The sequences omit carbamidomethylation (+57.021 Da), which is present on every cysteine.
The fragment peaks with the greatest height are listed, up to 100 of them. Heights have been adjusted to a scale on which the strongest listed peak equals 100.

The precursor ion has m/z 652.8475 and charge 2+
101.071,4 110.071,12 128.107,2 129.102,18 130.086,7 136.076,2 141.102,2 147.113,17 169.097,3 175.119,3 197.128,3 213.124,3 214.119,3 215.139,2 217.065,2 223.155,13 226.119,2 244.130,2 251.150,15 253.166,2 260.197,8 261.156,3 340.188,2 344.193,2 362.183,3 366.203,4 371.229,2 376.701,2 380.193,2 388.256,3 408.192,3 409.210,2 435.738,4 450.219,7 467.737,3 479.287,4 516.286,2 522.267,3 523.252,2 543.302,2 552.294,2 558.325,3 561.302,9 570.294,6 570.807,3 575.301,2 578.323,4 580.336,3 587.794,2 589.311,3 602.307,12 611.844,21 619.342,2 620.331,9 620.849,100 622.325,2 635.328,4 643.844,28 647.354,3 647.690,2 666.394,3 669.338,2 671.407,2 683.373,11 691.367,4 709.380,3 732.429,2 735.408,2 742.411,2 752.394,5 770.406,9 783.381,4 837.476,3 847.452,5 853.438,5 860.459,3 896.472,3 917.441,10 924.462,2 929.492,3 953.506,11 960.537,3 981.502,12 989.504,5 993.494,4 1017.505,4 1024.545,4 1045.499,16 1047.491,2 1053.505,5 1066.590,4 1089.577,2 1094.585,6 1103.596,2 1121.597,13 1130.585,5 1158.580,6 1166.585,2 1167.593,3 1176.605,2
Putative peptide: [Acetyl]-LREEISM[Oxidation]QIK (confidence 0.80) or none of these (confidence 0.20)
Fragment annotation:
- 101.07: imm. Q
- 128.11: a1
- 129.10: y1-H2O
- 130.09: y1-NH3
- 147.11: y1
- 260.20: y2
- 371.23: y3-NH3
- 376.70: b6-H2O++
- 388.26: y3
- 450.22: b7-H2O++
- 523.25: b8++
- 543.30: y9-CH4SO++
- 558.33: y5-CH4SO
- 570.29: b4
- 575.30: y9++
- 620.85: p-CH4SO++
- 622.33: y5
- 643.84: p-H2O++
- 671.41: y6-CH4SO
- 683.37: b5
- 735.41: y6
- 742.41: a6
- 752.39: b6-H2O
- 770.41: b6
- 853.44: b7-CH4SO
- 917.44: b7
- 929.49: y8-CH4SO
- 981.50: b8-CH4SO
- 993.49: y8
- 1017.51: a8
- 1045.50: b8
- 1094.59: b9-CH4SO
- 1130.59: a9
- 1158.58: b9

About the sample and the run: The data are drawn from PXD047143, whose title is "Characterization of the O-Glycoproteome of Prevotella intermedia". Taxon: Prevotella intermedia ATCC 25611 = DSM 20706. Peptides were generated by digestion with trypsin. The mass spectrometer was Orbitrap Fusion Lumos.